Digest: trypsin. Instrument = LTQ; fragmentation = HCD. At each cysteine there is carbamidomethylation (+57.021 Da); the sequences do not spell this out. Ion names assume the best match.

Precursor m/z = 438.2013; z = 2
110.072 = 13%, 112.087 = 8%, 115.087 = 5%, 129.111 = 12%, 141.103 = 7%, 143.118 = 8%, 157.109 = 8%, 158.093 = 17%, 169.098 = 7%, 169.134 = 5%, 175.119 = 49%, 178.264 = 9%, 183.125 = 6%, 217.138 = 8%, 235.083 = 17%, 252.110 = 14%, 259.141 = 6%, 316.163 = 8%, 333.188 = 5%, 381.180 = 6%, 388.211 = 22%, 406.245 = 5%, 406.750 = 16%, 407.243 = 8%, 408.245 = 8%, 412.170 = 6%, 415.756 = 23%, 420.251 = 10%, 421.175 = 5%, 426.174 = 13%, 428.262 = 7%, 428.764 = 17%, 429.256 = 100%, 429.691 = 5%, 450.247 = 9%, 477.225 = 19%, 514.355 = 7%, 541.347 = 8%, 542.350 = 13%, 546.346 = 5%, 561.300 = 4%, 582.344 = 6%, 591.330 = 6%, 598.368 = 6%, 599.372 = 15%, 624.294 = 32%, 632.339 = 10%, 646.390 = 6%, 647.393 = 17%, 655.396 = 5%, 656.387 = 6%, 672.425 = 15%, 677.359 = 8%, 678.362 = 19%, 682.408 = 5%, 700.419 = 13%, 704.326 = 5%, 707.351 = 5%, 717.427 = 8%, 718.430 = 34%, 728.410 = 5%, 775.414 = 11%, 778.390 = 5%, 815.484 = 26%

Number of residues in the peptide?
Its length is 7 residues.

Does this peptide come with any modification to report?
Modifications to report: none.

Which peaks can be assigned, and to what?
175.119 -> y1, 477.225 -> y4, 624.294 -> y5, 381.180 -> y6^2+, 252.110 -> b2, 157.109 -> y1-H2O, 158.093 -> y1-NH3, 235.083 -> b2-NH3, 429.691 -> precursor-NH3^2+, 110.072 -> imm H, 112.087 -> imm R-NH3

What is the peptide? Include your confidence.
1. NHFGMNR - fairly high
Likely interfering peptide: RATVLGTR (2+, m/z 437.27): 333.188 -> y3, 428.262 -> b4, 541.347 -> b5, 598.368 -> b6, 646.390 -> y6, 717.427 -> y7